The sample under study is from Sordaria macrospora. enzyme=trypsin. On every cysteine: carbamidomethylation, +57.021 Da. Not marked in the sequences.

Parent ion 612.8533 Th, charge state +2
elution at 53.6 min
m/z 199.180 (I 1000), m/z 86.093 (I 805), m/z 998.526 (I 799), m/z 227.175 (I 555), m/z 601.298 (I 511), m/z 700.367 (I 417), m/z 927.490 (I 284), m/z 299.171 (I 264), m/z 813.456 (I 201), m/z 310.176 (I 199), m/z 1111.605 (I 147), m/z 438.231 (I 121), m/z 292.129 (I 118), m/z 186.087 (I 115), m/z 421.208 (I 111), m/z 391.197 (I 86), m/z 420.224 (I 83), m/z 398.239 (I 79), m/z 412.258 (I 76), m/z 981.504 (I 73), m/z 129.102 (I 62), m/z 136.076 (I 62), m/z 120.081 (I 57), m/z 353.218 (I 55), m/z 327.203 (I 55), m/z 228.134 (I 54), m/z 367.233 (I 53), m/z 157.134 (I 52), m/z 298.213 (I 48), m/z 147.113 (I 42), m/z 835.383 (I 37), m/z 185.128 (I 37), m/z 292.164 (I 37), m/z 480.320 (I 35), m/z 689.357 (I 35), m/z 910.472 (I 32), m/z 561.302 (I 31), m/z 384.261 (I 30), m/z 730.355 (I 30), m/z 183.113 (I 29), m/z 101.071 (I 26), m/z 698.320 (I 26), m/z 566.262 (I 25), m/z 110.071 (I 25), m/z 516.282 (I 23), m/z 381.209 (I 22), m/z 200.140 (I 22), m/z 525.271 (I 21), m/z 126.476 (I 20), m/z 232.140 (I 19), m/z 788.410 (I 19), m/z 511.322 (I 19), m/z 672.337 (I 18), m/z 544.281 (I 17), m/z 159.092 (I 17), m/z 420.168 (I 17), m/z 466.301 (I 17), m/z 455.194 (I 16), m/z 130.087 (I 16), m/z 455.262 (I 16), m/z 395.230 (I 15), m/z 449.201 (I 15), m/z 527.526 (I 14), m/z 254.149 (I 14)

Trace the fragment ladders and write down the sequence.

The neutral mass of the precursor (m/z 612.8533, 2+) is 1223.692 Da.

y ions, from the C-terminus, starting at water plus a proton (19.018):
y1 147.113: +128.095 = K
y2 310.176: +163.063 = Y
y3 438.231: +128.055 = Q
y4 601.298: +163.067 = Y
y5 700.367: +99.069 = V
y6 813.456: +113.089 = L/I
y7 927.490: +114.034 = N
y8 998.526: +71.036 = A
y9 1111.605: +113.079 = L/I
From the final y ion to the whole peptide (MH+): 113.09 = L/I

Starting from a proton (1.007), the b series reads from the N-terminus:
b2 227.175: +226.168 = possibly L/I + L/I
b3 298.213: +71.038 = A
b4 412.258: +114.045 = N

So the match is ILANLVYQYK, and its mass works out to 1223.691 Da. The steps do not tell L from I, so the letters chosen there are not shown by the ladders.

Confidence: high
Fragment ions:
a2	199.180
y8	998.526
b2	227.175
y4	601.298
y5	700.367
y7	927.490
int(LAN)	299.171
y6	813.456
y2	310.176
y9	1111.605
y3	438.231
int(YQ)	292.129
int(AN)	186.087
y3-NH3	421.208
int(VYQ)	391.197
y3-H2O	420.224
int(ANLV)	398.239
b4	412.258
y8-NH3	981.504
y1-H2O	129.102
imm(Y)	136.076
int(NLV)	327.203
int(NL)	228.134
int(LA-CO)	157.134
b3	298.213
y1	147.113
int(LA)	185.128
y2-H2O	292.164
y7-NH3	910.472
a4	384.261
imm(Q)	101.071
int(NL-CO)	200.140
int(YQY)	455.194
y1-NH3	130.087
b4-NH3	395.230